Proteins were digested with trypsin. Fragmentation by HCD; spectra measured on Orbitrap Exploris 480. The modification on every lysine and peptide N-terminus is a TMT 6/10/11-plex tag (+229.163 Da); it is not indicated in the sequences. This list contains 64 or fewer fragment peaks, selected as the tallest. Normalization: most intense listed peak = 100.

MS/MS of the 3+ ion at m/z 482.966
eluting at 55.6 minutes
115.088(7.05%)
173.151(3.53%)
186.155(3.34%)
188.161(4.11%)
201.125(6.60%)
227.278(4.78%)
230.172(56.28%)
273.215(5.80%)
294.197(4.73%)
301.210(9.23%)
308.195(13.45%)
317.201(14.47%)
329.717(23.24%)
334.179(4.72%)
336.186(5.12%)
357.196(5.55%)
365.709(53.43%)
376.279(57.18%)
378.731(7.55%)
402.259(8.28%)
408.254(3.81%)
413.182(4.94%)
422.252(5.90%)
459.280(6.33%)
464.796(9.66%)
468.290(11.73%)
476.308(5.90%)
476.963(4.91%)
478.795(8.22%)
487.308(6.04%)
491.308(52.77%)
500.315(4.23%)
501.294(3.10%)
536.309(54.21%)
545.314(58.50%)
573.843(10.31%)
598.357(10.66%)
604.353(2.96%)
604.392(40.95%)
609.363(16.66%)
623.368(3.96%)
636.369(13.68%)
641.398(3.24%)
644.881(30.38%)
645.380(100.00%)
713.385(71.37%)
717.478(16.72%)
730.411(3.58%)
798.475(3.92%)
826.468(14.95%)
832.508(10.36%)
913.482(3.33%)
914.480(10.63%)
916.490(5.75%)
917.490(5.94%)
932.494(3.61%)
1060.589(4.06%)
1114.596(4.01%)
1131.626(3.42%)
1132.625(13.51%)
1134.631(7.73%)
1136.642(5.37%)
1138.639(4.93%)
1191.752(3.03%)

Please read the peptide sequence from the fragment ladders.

Taking the precursor at m/z 482.966 with its charge of 3+, we get a neutral mass of 1445.876 Da.

y series, C-terminal end first, starting from the mass of water plus a proton (19.018):
y1 376.279: +357.261 = K(+229.16)
y2 491.308: +115.029 = D
y3 604.392: +113.084 = L/I
y4 717.478: +113.086 = L/I
y5 832.508: +115.030 = D
MH+ - last y ion: 614.38 = residues not identified by this step

Stepping through the b ions from the N-terminus, beginning from a proton (1.007):
b1 301.210: +300.203 = A with the terminal +229.16
b2 402.259: +101.049 = T
b3 459.280: +57.021 = G
b5 730.411: +271.131 = possibly D + R (order not shown)

Between the cleavages of b 459.280 and y 832.508, by the precursor mass: 156.10 = R

We match the spectrum to ATGRDIIDK, calculated mass 1445.861 Da. These steps cannot tell L from I.

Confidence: 0.99
Interpreted peaks:
- b5-17, 713.385
- y1, 376.279
- intact tag, 230.172
- b8^2+, 536.309
- b5^2+, 365.709
- y2, 491.308
- y3, 604.392
- y4, 717.478
- b6-17, 826.468
- b4^2+, 308.195
- b4-17, 598.357
- y5, 832.508
- y8^2+, 573.843
- b1, 301.210
- b2, 402.259
- b7^2+, 478.795
- b3, 459.280
- b6^2+, 422.252
- a1, 273.215
- b5-17^2+, 357.196
- precursor-18^3+, 476.963
- b5, 730.411